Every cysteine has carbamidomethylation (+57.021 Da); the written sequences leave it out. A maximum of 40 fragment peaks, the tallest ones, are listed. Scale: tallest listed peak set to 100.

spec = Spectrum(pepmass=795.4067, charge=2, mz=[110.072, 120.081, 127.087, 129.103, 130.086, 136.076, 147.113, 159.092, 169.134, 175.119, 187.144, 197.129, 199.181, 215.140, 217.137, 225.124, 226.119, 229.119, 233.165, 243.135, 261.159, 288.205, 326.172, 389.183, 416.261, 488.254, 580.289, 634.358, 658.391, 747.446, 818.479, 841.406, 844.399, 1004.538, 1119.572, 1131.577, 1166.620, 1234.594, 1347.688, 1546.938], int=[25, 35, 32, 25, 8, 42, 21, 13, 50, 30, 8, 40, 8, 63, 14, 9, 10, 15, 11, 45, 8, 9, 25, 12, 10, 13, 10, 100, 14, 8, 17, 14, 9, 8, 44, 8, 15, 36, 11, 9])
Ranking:
1) ELLDN[+0.9840]GEALPQYVK, 0.99
Mods: deamidation on N5
Elemental formula: C71H112N16O25
Theoretical neutral mass: 1588.7985 Da
Error: +0.2 ppm
Intensity explained: 55%
Bonds covered: 8 of 13
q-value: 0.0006
Source protein: Fumarate hydratase class I (HWQ14_13265, A0A7H8UG57)
Residues: 402-415
Order taken from the database: E1-L2, G6-E7, P10-V13
Peak assignments: y1-H2O at 129.103 | y1-NH3 at 130.086 | immonium Y at 136.076 | y1 at 147.113 | a2 at 215.140 | b2-H2O at 225.124 | internal PQ at 226.119 | internal LD at 229.119 | b2 at 243.135 | internal PQY at 389.183 | internal PQYV at 488.254 | y5 at 634.358 | y6 at 747.446 | y7 at 818.479 | y9 at 1004.538 | y10 at 1119.572 | y11 at 1234.594 | y12 at 1347.688

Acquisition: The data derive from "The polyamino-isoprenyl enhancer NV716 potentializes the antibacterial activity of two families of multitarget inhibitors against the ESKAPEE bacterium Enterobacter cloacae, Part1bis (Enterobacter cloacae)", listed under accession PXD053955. Species: Enterobacter cloacae. Conditions of this sample: strain: ATCC 23355; material: cell lysate; extract: streptavidin enrichment of click-labelled proteins. Enzyme used for proteolysis: trypsin. Measurements were performed with Q Exactive Plus as the instrument. The software merged each recognised isotope cluster into one peak at charge 1.